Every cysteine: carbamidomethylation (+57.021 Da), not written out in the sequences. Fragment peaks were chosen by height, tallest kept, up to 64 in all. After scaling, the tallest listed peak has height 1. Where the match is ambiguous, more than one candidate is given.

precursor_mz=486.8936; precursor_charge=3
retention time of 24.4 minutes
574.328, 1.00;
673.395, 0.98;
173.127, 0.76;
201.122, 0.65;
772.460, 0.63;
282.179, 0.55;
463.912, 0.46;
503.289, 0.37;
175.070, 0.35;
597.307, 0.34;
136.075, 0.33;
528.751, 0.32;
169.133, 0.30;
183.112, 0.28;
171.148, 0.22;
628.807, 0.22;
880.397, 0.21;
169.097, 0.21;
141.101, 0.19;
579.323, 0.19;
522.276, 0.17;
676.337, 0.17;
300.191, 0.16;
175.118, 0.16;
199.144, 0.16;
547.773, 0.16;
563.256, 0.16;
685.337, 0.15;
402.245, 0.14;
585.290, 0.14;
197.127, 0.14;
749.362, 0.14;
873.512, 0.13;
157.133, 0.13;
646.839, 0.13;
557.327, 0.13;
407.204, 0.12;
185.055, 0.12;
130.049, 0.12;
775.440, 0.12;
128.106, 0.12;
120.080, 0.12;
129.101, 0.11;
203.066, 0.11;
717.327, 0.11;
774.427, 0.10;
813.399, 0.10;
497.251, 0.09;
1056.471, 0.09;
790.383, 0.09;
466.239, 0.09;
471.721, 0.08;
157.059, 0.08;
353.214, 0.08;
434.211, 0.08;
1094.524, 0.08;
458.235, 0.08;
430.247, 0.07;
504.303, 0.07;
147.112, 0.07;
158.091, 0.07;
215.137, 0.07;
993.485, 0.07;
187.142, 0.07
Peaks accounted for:
* 175.118 = y1 +R
* 434.211 = y3 +QM
* 563.256 = y4 +E
* 676.337 = y5 +I
* 813.399 = y6 +H
* 407.204 = y6^2+
* 471.721 = y7^2+ +E
* 1056.471 = y8 +N
* 528.751 = y8^2+
* 585.290 = y9^2+ +I
* 628.807 = y10^2+ +S
* 203.066 = b2 +DS
* 158.091 = y1-NH3
* 185.055 = b2-H2O
* 175.070 = a2
Proposed sequence: DSSINEHIEQMR 99%
Modified residues: none
Intensity explained: 17%
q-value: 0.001
Neutral mass: 1457.659 Da
Order not fixed by the main ion series: D1-S2, Q10-M11

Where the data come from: Digested with trypsin. The instrument in this experiment was Orbitrap Exploris 480; ions were fragmented by HCD.